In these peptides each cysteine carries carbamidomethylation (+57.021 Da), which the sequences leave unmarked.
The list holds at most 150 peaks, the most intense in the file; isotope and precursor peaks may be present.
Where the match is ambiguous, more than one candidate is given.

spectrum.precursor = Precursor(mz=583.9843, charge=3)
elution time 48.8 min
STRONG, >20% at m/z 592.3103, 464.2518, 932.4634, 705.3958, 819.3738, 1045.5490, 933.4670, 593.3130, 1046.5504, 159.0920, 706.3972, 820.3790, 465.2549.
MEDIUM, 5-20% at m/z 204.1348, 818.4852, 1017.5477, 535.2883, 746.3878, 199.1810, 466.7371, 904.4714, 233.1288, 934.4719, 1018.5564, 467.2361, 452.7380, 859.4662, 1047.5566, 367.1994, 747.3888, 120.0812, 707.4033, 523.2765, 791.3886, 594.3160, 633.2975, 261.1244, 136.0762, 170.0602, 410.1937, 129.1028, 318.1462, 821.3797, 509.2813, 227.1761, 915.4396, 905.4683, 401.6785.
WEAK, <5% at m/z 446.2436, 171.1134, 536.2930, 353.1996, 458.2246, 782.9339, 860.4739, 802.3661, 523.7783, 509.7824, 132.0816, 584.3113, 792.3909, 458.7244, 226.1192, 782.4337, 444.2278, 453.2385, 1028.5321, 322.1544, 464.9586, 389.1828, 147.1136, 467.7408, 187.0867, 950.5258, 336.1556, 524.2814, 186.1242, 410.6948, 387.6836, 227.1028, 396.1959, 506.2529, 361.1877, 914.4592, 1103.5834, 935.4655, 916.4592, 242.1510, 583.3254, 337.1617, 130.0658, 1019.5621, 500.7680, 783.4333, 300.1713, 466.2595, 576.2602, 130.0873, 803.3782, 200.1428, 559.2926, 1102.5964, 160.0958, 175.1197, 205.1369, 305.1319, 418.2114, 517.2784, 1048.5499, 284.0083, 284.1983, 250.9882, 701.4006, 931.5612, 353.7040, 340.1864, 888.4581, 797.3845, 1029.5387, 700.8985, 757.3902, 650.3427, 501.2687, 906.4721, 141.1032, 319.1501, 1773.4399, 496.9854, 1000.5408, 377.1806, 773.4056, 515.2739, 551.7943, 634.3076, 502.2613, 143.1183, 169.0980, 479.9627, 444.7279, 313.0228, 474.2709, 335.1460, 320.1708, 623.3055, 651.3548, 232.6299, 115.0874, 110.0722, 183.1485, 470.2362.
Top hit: WYRSPELLLGAPYGK - 0.99
Chemical formula: C84H124N20O21
Calculated monoisotopic mass: 1748.9250 Da
Error: +3.5 ppm
Cleavages seen: 12 of 14
Protein match: Cyclin-dependent kinase-like 5 (CDKL5, O76039)
Precursor neutral mass: 1748.931 Da
Ion assignments: 129.1028 = y1-H2O, 130.0873 = y1-NH3, 136.0762 = immonium Y, 141.1032 = internal AP-CO, 143.1183 = internal LG-CO, 147.1136 = y1, 159.0920 = immonium W, 160.0958 = immonium W M+1, 169.0980 = internal AP, 171.1134 = internal LG, 186.1242 = y2-H2O, 199.1810 = internal LL-CO, 204.1348 = y2, 205.1369 = y2 M+1, 226.1192 = internal GAP, 227.1028 = internal PE, 227.1761 = internal LL, 232.6299 = y4 2+, 233.1288 = internal PY-CO, 242.1510 = internal LGA, 261.1244 = internal PY, 284.1983 = internal LLG, 318.1462 = internal PYG, 319.1501 = internal PYG M+1, 320.1708 = internal YR, 322.1544 = a2, 340.1864 = internal PEL, 353.1996 = y7 2+, 353.7040 = y7 2+ M+1, 367.1994 = y3, 389.1828 = internal GAPY, 401.6785 = b6-NH3 2+, 410.1937 = b6 2+, 410.6948 = b6 2+ M+1, 446.2436 = y4-H2O, 458.2246 = b7-NH3 2+, 458.7244 = b7-NH3 2+ M+1, 464.2518 = y4, 465.2549 = y4 M+1, 466.2595 = y4 M+2, 466.7371 = b7 2+, 467.2361 = b7 2+ M+1, 467.7408 = b7 2+ M+2, 470.2362 = internal RSPE, 506.2529 = b3, 523.2765 = b8 2+, 523.7783 = b8 2+ M+1, 524.2814 = b8 2+ M+2, 535.2883 = y5, 536.2930 = y5 M+1, 576.2602 = b4-NH3, 592.3103 = y6, 593.3130 = y6 M+1, 594.3160 = y6 M+2, 700.8985 = y13 2+, 701.4006 = y13 2+ M+1, 705.3958 = y7, 706.3972 = y7 M+1, 707.4033 = y7 M+2, 782.4337 = y14 2+, 782.9339 = y14 2+ M+1, 783.4333 = y14 2+ M+2, 791.3886 = a6, 792.3909 = a6 M+1, 818.4852 = y8, 819.3738 = b6, 820.3790 = b6 M+1, 821.3797 = b6 M+2, 904.4714 = a7, 905.4683 = a7 M+1, 906.4721 = a7 M+2, 914.4592 = b7-H2O, 915.4396 = b7-NH3, 931.5612 = y9, 932.4634 = b7, 933.4670 = b7 M+1, 934.4719 = b7 M+2, 1017.5477 = a8, 1018.5564 = a8 M+1, 1019.5621 = a8 M+2, 1028.5321 = b8-NH3, 1029.5387 = b8-NH3 M+1, 1045.5490 = b8, 1046.5504 = b8 M+1, 1047.5566 = b8 M+2

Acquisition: Source organism: Homo sapiens. Protease used: trypsin. Fragmentation = HCD.